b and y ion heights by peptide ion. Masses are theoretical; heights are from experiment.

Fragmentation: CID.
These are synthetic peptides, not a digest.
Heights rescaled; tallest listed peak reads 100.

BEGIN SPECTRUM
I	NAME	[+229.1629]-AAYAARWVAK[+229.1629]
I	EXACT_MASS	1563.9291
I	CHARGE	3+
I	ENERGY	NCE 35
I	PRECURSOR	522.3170
mz:447.313 ab:100 [y(2)]
mz:417.245 ab:61 [b(6)++]
mz:732.461 ab:57 [y(4)]
mz:632.872 ab:47 [y(9)++]
mz:546.381 ab:41 [y(3)]
mz:376.276 ab:38 [y(1)]
mz:606.345 ab:31 [b(4)]
mz:677.382 ab:23 [b(5)]
mz:597.353 ab:16 [y(8)++]
mz:559.819 ab:15 [b(8)++]
mz:595.338 ab:15 [b(9)++]
mz:535.308 ab:13 [b(3)]
mz:510.285 ab:12 [b(7)++]
mz:372.244 ab:11 [b(2)]
mz:515.822 ab:11 [y(7)++]
mz:480.303 ab:10 [y(6)++]
mz:301.207 ab:9 [b(1)]
mz:444.784 ab:7 [y(5)++]
mz:188.642 ab:3 [y(1)++]
mz:366.734 ab:1 [y(4)++]
mz:888.562 ab:1 [y(5)]
END SPECTRUM

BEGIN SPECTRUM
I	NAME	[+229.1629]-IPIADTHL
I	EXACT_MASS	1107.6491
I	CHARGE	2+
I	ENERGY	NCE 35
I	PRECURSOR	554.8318
mz:739.455 ab:100 [b(5)]
mz:489.285 ab:85 [b(7)++]
mz:370.208 ab:62 [y(3)]
mz:840.503 ab:46 [b(6)]
mz:343.254 ab:26 [b(1)]
mz:766.409 ab:24 [y(7)]
mz:269.161 ab:17 [y(2)]
mz:624.428 ab:6 [b(4)]
mz:485.235 ab:3 [y(4)]
mz:335.182 ab:1 [y(6)++]
END SPECTRUM

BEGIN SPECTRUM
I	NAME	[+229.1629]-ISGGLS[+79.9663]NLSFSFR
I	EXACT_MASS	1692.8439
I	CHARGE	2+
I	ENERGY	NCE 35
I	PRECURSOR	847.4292
mz:870.447 ab:100 [y(7)]
mz:343.254 ab:88 [b(1)]
mz:643.320 ab:86 [y(5)]
mz:1051.539 ab:70 [b(8)]
mz:756.404 ab:55 [y(6)]
mz:556.288 ab:46 [y(4)]
mz:824.412 ab:42 [b(6)]
mz:1351.604 ab:41 [y(12)]
mz:657.413 ab:38 [b(5)]
mz:409.219 ab:28 [y(3)]
mz:430.286 ab:28 [b(2)]
mz:544.329 ab:27 [b(4)]
mz:1264.572 ab:22 [y(11)]
mz:487.308 ab:21 [b(3)]
mz:1519.740 ab:20 [b(12)]
mz:1037.445 ab:15 [y(8)]
mz:1150.529 ab:12 [y(9)]
mz:938.455 ab:10 [b(7)]
mz:1207.551 ab:10 [y(10)]
mz:575.768 ab:9 [y(9)++]
mz:604.279 ab:9 [y(10)++]
mz:322.187 ab:8 [y(2)]
mz:1285.639 ab:8 [b(10)]
mz:632.790 ab:7 [y(11)++]
mz:676.306 ab:7 [y(12)++]
mz:1138.571 ab:5 [b(9)]
mz:1372.671 ab:4 [b(11)]
mz:519.226 ab:3 [y(8)++]
mz:378.706 ab:1 [y(6)++]
END SPECTRUM

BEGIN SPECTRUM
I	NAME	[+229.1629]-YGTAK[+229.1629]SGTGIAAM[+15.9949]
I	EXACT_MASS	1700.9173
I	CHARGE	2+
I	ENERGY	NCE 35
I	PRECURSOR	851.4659
mz:768.943 ab:100 [b(12)++]
mz:733.424 ab:80 [b(11)++]
mz:697.906 ab:50 [b(10)++]
mz:641.364 ab:19 [b(9)++]
mz:979.598 ab:7 [b(5)]
mz:612.853 ab:6 [b(8)++]
mz:1309.698 ab:5 [y(12)]
mz:393.234 ab:4 [b(1)]
mz:1066.630 ab:4 [b(6)]
mz:533.818 ab:3 [b(6)++]
mz:1394.804 ab:3 [b(10)]
mz:551.303 ab:2 [b(3)]
mz:622.340 ab:2 [b(4)]
mz:1080.592 ab:2 [y(9)]
mz:1123.651 ab:2 [b(7)]
mz:1151.629 ab:2 [y(10)]
mz:1224.699 ab:2 [b(8)]
mz:1281.720 ab:2 [b(9)]
mz:1465.842 ab:2 [b(11)]
mz:562.329 ab:1 [b(7)++]
mz:636.302 ab:1 [y(7)]
mz:723.334 ab:1 [y(8)]
END SPECTRUM